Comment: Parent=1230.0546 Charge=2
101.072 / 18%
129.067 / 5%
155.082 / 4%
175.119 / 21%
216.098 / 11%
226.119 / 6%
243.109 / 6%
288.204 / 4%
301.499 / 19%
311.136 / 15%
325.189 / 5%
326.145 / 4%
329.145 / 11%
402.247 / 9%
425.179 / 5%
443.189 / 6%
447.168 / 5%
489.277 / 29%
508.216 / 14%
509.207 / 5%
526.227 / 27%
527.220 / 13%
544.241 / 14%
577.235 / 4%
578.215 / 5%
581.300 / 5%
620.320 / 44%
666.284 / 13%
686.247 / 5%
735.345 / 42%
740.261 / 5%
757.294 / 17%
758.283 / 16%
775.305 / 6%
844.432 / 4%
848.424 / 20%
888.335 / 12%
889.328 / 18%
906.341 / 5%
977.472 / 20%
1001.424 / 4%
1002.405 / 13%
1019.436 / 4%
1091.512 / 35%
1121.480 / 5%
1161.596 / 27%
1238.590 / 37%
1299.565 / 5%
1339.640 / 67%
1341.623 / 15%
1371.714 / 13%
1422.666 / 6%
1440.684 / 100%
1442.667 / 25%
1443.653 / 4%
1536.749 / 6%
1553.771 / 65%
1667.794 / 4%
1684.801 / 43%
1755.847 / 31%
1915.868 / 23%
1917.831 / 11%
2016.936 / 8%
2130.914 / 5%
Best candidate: EAQNTC[Carbamidomethyl]AMLTTFNEIDMSNIR
Probability correct: 0.99
Molecular formula: C100H163N29O37S3 | Calculated mass: 2458.0927 Da | Precursor mass error: +0.8 ppm | Matched intensity: 81% | Bond coverage: 18 of 20 | Order not shown by the fragments: E1-Q3
What each peak is: 101.07: imm. Q; 175.12: y1; 216.10: internal NT; 243.11: internal QN; 288.20: y2; 311.14: b3-H2O; 329.15: b3; 402.25: y3; 425.18: b4-H2O; 443.19: b4; 447.17: internal NTC[Carbamidomethyl]A; 489.28: y4; 526.23: b5-H2O; 527.22: b5-NH3; 544.24: b5; 620.32: y5; 686.25: b6-H2O; 735.35: y6; 757.29: b7-H2O; 758.28: b7-NH3; 775.31: b7; 848.42: y7; 888.34: b8-H2O; 889.33: b8-NH3; 906.34: b8; 977.47: y8; 1001.42: b9-H2O; 1002.41: b9-NH3; 1019.44: b9; 1091.51: y9; 1121.48: y19-NH3++; 1238.59: y10; 1339.64: y11; 1422.67: y12-H2O; 1440.68: y12; 1536.75: y13-NH3; 1553.77: y13; 1667.79: y14-NH3; 1684.80: y14; 1755.85: y15; 1915.87: y16; 2016.94: y17

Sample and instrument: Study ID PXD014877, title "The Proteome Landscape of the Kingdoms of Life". Experimental condition: organism: Gallus gallus; fraction: high-pH fraction 7. The enzyme used for digestion was trypsin. The fragmentation method was HCD, and the measurements were made on Q Exactive.